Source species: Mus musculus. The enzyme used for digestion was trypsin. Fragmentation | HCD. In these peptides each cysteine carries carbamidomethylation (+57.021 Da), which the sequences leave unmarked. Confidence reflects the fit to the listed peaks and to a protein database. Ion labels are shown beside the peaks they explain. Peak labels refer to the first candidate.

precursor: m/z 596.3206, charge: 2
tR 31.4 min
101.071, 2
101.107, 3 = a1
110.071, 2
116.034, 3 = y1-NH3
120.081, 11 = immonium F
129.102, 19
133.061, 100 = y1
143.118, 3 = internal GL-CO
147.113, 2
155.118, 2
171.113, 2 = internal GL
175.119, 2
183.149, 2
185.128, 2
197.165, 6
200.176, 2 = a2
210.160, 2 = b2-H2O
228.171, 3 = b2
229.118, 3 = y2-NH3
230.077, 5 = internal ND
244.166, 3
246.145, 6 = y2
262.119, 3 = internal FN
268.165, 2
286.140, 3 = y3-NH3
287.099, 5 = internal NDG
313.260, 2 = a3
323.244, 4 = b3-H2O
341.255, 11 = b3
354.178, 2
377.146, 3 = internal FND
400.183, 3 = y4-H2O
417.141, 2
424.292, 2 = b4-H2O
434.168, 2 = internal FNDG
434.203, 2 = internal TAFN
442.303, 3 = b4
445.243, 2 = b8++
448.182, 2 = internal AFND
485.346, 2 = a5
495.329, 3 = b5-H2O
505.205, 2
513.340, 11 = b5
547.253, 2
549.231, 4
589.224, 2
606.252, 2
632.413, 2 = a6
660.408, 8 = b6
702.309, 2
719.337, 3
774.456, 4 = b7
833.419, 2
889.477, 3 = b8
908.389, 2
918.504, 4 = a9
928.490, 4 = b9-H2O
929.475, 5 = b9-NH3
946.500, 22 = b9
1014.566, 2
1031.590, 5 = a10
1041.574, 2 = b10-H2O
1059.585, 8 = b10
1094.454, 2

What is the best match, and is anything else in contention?
KVITAFNDGLN (99%)

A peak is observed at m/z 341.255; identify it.
The ion b3 gives the peak at m/z 341.255; it corresponds to the first 3 residues (KVI), charge 1+.

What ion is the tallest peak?
The signal at m/z 133.061 is annotated y1: the last residue (N), charge 1+.